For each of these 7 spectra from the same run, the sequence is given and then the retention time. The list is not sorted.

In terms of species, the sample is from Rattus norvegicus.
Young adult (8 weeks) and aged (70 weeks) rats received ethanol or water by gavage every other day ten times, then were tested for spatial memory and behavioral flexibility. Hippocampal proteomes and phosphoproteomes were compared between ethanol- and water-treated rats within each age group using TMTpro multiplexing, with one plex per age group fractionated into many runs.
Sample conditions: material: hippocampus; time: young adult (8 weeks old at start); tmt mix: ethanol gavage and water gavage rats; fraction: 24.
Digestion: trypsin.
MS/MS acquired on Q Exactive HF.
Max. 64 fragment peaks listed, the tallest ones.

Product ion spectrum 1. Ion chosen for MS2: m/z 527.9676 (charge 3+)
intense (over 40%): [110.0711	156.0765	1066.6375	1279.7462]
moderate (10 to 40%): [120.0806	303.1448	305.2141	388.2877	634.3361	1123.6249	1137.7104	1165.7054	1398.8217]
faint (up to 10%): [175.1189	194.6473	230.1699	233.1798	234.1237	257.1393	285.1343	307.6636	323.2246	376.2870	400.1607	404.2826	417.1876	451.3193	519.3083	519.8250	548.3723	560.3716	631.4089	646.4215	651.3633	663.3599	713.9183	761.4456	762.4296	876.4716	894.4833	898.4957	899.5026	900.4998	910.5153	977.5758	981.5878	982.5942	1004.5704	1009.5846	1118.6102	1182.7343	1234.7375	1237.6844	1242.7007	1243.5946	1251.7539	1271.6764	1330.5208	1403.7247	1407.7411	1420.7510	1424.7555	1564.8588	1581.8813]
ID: [TMTpro]-VDDK[TMTpro]VNFH
Estimated confidence: almost certain
Identified fragments:
156.0765  y1
110.0711  imm(H)
1066.6375  b4
1279.7462  b6
120.0806  imm(F)
1165.7054  b5
634.3361  b3
303.1448  y2
305.2141  whole tag
1137.7104  a5
519.3083  b2
404.2826  b1
1251.7539  a6
285.1343  y2-H2O
417.1876  y3
1581.8813  parent
713.9183  b7 2+
762.4296  int(DDK[TMTpro]V)
376.2870  a1
663.3599  int(DDK[TMTpro])
761.4456  int(DK[TMTpro]VN)
646.4215  int(K[TMTpro]VN)
400.1607  y3-NH3
Recorded at 44.4 min

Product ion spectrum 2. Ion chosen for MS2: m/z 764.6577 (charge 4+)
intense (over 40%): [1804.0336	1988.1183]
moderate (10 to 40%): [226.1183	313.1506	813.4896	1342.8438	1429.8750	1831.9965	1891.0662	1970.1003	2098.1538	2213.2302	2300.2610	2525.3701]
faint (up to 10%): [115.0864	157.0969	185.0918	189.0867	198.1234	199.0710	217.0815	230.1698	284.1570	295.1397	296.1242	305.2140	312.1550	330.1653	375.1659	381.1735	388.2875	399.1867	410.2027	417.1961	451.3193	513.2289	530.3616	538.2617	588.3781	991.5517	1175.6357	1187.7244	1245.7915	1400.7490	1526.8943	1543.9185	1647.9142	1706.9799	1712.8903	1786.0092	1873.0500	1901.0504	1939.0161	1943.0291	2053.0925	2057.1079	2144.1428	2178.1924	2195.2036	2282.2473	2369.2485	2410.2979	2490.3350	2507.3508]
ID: DTLSNPQSPQPSPYNSPK[TMTpro]PQHK[TMTpro]
Estimated confidence: almost certain
Identified fragments:
1988.1183  y12
1804.0336  y10
2213.2302  y14
226.1183  int(PQ)
813.4896  y4
1342.8438  y6
2300.2610  y15
313.1506  int(PQS)
1429.8750  y7
1970.1003  y12-H2O
1891.0662  y11
2525.3701  y17
2098.1538  y13-H2O
1543.9185  y8
312.1550  b3-H2O
217.0815  b2
588.3781  y2
451.3193  y1
1786.0092  y10-H2O
198.1234  int(PQ-CO)
399.1867  b4-H2O
1706.9799  y9
538.2617  int(PQSPQ)
2282.2473  y15-H2O
189.0867  a2
2195.2036  y14-H2O
295.1397  int(PQS-H2O)
199.0710  b2-H2O
991.5517  int(PYNSPK[TMTpro])
2507.3508  y17-H2O
2410.2979  y16-H2O
157.0969  int(SP-CO)
513.2289  b5-H2O
330.1653  b3
410.2027  int(PQSP)
1245.7915  y5
185.0918  int(SP)
417.1961  b4
305.2140  whole tag
1526.8943  y8-NH3
530.3616  int(PK[TMTpro])
375.1659  int(PYN)
1873.0500  y11-H2O
Recorded at 36.0 min

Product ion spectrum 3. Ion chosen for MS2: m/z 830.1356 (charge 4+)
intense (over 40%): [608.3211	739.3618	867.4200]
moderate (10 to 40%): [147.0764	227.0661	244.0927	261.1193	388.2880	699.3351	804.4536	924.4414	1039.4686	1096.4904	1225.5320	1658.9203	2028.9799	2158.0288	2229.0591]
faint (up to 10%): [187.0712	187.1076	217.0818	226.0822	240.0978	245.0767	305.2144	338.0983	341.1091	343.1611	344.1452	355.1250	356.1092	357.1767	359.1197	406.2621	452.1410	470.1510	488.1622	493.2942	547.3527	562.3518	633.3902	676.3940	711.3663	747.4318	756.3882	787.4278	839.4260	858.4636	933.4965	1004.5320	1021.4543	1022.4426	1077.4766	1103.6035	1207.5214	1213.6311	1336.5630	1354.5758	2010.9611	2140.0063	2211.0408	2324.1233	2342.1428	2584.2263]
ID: [TMTpro]-TSDMQGDGEEQNK[TMTpro]EALQDVEDENQ
Estimated confidence: almost certain
Identified fragments:
608.3211  b3
739.3618  b4
867.4200  b5
1039.4686  b7
147.0764  y1
244.0927  y2-NH3
2229.0591  b15
924.4414  b6
2028.9799  b13
2158.0288  b14
261.1193  y2
1096.4904  b8
1225.5320  b9
227.0661  int(ED-H2O)
804.4536  int(EQNK[TMTpro])
245.0767  int(ED)
305.2144  whole tag
2010.9611  b13-H2O
187.0712  int(GE)
676.3940  int(NK[TMTpro]E)
2342.1428  b16
747.4318  int(NK[TMTpro]EA)
2140.0063  b14-H2O
406.2621  b1
1354.5758  b10
2211.0408  b15-H2O
357.1767  int(LQD)
488.1622  y4-NH3
547.3527  int(NK[TMTpro])
1336.5630  b10-H2O
839.4260  a5
341.1091  int(DEN-H2O)
359.1197  int(DEN)
493.2942  b2
2324.1233  b16-H2O
562.3518  int(K[TMTpro]E)
711.3663  a4
1207.5214  b9-H2O
1022.4426  b7-NH3
633.3902  int(K[TMTpro]EA)
343.1611  int(QDV)
217.0818  int(ED-CO)
344.1452  int(DVE)
1021.4543  b7-H2O
Recorded at 56.3 min

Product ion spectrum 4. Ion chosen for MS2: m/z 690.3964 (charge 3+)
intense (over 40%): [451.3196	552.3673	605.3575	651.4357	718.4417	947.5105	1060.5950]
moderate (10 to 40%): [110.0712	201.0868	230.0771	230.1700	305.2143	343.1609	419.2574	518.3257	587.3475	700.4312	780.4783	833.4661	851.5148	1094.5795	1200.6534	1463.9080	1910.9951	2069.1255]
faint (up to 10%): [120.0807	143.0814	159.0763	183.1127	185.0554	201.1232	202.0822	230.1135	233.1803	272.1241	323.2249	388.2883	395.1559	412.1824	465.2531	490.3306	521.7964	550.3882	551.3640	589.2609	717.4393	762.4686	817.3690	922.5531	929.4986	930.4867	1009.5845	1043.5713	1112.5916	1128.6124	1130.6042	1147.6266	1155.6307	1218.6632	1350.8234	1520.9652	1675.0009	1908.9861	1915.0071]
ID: [TMTpro]-NVSLN[Deamidated]NLSAAEVTK[TMTpro]
Estimated confidence: almost certain
Identified fragments:
552.3673  y2
947.5105  b6
451.3196  y1
718.4417  b4
1060.5950  b7
605.3575  b3
651.4357  y3
518.3257  b2
587.3475  b3-H2O
700.4312  b4-H2O
780.4783  y4
230.0771  int(N[Deamidated]N)
851.5148  y5
833.4661  b5
419.2574  b1
201.0868  int(AE)
343.1609  int(LN[Deamidated]N)
305.2143  whole tag
1200.6534  b9-H2O
922.5531  y6
201.1232  int(SL)
1009.5845  y7
1147.6266  b8
930.4867  b6-NH3
762.4686  y4-H2O
1218.6632  b9
143.0814  int(AA)
929.4986  b6-H2O
1043.5713  b7-NH3
183.1127  int(SL-H2O)
1130.6042  b8-NH3
159.0763  int(SA)
490.3306  a2
202.0822  int(N[Deamidated]N-CO)
272.1241  int(AAE)
230.1135  int(SAA)
Recorded at 70.2 min

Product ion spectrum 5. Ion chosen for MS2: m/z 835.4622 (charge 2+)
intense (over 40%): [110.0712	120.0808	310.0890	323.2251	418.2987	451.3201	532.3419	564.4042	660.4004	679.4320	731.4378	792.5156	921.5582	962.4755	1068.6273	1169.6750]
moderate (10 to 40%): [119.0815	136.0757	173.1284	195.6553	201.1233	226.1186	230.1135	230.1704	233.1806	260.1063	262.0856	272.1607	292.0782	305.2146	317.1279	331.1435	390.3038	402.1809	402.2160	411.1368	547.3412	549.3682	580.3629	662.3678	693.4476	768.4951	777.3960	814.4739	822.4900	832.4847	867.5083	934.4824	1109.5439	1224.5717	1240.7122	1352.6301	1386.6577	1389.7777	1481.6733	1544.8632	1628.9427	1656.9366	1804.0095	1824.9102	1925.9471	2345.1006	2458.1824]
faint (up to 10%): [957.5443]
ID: VC[Carbamidomethyl]GLATFEIDLK[TMTpro]
Estimated confidence: almost certain
Identified fragments:
120.0808  imm(F)
451.3201  y1
679.4320  y3
564.4042  y2
921.5582  y5
792.5156  y4
1068.6273  y6
1169.6750  y7
305.2146  whole tag
317.1279  b3
1240.7122  y8
331.1435  int(C[Carbamidomethyl]GL)
402.1809  int(C[Carbamidomethyl]GLA)
260.1063  b2
Recorded at 85.3 min

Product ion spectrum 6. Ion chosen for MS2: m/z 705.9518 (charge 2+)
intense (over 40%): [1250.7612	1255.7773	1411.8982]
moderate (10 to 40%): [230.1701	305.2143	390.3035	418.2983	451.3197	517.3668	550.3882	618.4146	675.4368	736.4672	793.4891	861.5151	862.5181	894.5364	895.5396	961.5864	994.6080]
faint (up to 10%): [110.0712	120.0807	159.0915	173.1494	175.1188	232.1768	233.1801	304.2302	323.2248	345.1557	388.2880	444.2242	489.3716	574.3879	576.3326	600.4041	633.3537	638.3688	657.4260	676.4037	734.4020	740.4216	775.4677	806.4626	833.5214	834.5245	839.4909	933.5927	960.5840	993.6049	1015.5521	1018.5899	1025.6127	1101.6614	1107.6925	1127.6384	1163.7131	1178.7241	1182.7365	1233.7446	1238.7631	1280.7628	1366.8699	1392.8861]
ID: [TMTpro]-LVTGWVK[TMTpro]
Estimated confidence: almost certain
Identified fragments:
418.2983  b1
451.3197  y1
517.3668  b2
793.4891  y4
550.3882  y2
305.2143  whole tag
675.4368  b4
390.3035  a1
618.4146  b3
894.5364  y5
861.5151  b5
736.4672  y3
833.5214  a5
960.5840  b6
993.6049  y6
489.3716  a2
159.0915  imm(W)
444.2242  int(VTGW)
345.1557  int(TGW)
657.4260  b4-H2O
600.4041  b3-H2O
Recorded at 73.8 min

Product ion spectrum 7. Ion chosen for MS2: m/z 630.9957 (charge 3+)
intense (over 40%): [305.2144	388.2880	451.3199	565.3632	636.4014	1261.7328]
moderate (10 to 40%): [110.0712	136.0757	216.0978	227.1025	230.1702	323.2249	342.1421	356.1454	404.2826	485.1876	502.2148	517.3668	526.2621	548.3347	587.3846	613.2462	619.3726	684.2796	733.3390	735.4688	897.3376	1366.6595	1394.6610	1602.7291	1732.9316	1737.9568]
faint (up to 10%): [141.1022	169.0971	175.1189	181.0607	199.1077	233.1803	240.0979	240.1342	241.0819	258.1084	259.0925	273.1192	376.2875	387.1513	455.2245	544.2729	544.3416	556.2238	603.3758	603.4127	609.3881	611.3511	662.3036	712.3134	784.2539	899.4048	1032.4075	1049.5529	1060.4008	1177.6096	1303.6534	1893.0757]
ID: SQGSIAPEEEQVANK[TMTpro]
Estimated confidence: almost certain
Identified fragments:
636.4014  y3
565.3632  y2
451.3199  y1
305.2144  whole tag
613.2462  int(PEEEQ)
735.4688  y4
356.1454  int(PEE)
485.1876  int(PEEE)
216.0978  b2
526.2621  b6-H2O
342.1421  b4-H2O
548.3347  y2-NH3
619.3726  y3-NH3
273.1192  b3
544.2729  b6
712.3134  int(PEEEQV)
455.2245  b5-H2O
899.4048  b9
387.1513  int(EEQ)
Recorded at 39.3 min